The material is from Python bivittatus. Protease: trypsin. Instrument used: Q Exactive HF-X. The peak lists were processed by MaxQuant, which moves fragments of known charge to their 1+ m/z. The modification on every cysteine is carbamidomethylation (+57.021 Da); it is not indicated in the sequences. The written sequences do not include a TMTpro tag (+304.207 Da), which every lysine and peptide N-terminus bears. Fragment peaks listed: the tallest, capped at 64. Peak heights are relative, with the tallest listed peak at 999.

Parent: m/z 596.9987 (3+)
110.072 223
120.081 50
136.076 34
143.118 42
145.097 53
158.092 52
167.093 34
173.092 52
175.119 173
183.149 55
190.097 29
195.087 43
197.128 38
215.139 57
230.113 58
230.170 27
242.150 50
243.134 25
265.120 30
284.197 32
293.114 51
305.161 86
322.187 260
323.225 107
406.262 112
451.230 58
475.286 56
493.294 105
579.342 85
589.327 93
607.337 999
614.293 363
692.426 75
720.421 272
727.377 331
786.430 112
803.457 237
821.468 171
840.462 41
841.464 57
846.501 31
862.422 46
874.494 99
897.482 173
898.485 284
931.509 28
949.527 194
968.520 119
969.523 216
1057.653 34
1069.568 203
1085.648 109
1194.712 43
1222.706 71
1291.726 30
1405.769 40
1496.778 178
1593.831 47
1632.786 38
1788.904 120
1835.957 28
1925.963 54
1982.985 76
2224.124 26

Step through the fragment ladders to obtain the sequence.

In neutral form, the 3+ precursor at m/z 596.9987 has a mass of 1787.974 Da.

Take water plus a proton (19.018) as the start and read the y series from the C-terminus:
y1 175.119: +156.101 = R
y2 322.187: +147.068 = F
y3 451.230: +129.043 = E
y4 614.293: +163.063 = Y
y5 727.377: +113.084 = L/I
y6 840.462: +113.085 = L/I
y7 897.482: +57.020 = G
y8 968.520: +71.038 = A
y9 1069.568: +101.048 = T
Interval from the last y ion to the full peptide (MH+): 719.41 = an unread stretch

b ions read from the N-terminal end; the starting point is a proton (1.007):
b1 406.262: +405.255 = T with the terminal +304.21
b2 493.294: +87.032 = S
b3 607.337: +114.043 = N
b4 720.421: +113.084 = L/I
b5 821.468: +101.047 = T
b ion 949.527: +128.059 = a gap, perhaps Q, or A + G

Match = TSNITAGLIYEFR, mass (calc.) = 1787.974 Da. The mass differences alone cannot distinguish L from I.

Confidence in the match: confident, 99%
Annotation:
175.119,y(1)+
322.187,y(2)+
451.230,y(3)+
614.293,y(4)+
727.377,y(5)+
840.462,y(6)+
897.482,y(7)+
968.520,y(8)+
1069.568,y(9)+
406.262,b(1)+
493.294,b(2)+
607.337,b(3)+
720.421,b(4)+
821.468,b(5)+
949.527,b(7)+
158.092,y(1)-NH3+
305.161,y(2)-NH3+
475.286,b(2)-H2O+
589.327,b(3)-H2O+
803.457,b(5)-H2O+
874.494,b(6)-H2O+
931.509,b(7)-H2O+
579.342,a(3)+
692.426,a(4)+
145.097,internal TA-CO
173.092,internal TA
197.128,internal IT-H2O
215.139,internal IT
230.113,internal TAG
242.150,internal AGL
265.120,internal YE-CO
284.197,internal GLI
293.114,internal YE
120.081,F immonium
136.076,Y immonium